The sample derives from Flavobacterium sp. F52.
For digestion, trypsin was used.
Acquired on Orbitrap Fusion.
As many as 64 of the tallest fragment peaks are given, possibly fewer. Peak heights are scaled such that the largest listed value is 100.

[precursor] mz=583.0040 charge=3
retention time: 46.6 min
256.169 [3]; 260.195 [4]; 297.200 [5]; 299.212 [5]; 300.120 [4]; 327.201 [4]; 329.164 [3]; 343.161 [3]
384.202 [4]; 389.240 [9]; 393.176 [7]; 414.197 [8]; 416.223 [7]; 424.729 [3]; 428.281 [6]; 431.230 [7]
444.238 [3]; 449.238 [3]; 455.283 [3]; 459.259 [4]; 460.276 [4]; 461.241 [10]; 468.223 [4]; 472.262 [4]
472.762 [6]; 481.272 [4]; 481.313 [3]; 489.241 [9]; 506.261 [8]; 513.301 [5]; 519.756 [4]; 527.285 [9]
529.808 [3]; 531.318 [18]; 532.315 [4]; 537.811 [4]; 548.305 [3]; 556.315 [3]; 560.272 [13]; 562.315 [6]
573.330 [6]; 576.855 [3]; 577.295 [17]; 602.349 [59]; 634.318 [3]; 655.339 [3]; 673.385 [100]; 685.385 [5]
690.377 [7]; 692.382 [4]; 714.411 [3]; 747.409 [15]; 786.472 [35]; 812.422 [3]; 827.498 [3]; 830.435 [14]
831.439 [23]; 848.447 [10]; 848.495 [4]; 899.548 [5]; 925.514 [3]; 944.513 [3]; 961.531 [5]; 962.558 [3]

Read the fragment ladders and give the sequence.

The precursor is at m/z 583.0040, its charge is 3+, and its neutral mass is 1745.990 Da.

y series, reading in from the C-terminus, initial value water plus a proton (19.018):
y2 260.195: +241.177 = perhaps K + L/I (order unknown)
y3 389.240: +129.045 = E
y4 460.276: +71.036 = A
y5 531.318: +71.042 = A
y6 602.349: +71.031 = A
y7 673.385: +71.036 = A
y8 786.472: +113.087 = L/I
y9 899.548: +113.076 = L/I
Delta (MH+ - last y): 847.45 = an unassigned stretch

b series, read from the N-terminus, starting from a proton (1.007):
b? 393.176: +392.169 = an unassigned stretch
b? 506.261: +113.085 = L/I
b? 577.295: +71.034 = A
b? 690.377: +113.082 = L/I
b? 747.409: +57.032 = G
b? 848.447: +101.038 = T
b? 961.531: +113.084 = L/I

Partial sequence: <gap 392.169>LALGTLLAAAAE<gap 241.177>. L stands for leucine or isoleucine, which have the same mass.

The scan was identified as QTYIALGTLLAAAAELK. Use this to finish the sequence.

392.169 Da is QTY, whose residues add up to 392.170.
241.177 Da is LK, whose residues add up to 241.179.
Peptide mass: 1745.993 Da (calculated).

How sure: 99%
Interpreted peaks: 673.385 y7, 602.349 y6, 786.472 y8, 531.318 y5, 577.295 b5, 747.409 b7, 830.435 b8-H2O, 560.272 b5-NH3, 848.447 b8, 389.240 y3, 489.241 b4-NH3, 506.261 b4, 393.176 b3, 690.377 b6, 513.301 y5-H2O, 961.531 b9, 899.548 y9, 260.195 y2, 327.201 int(LAAA), 460.276 y4, 343.161 int(AAAE), 449.238 int(TYIA), 944.513 b9-NH3, 576.855 y12-H2O^2+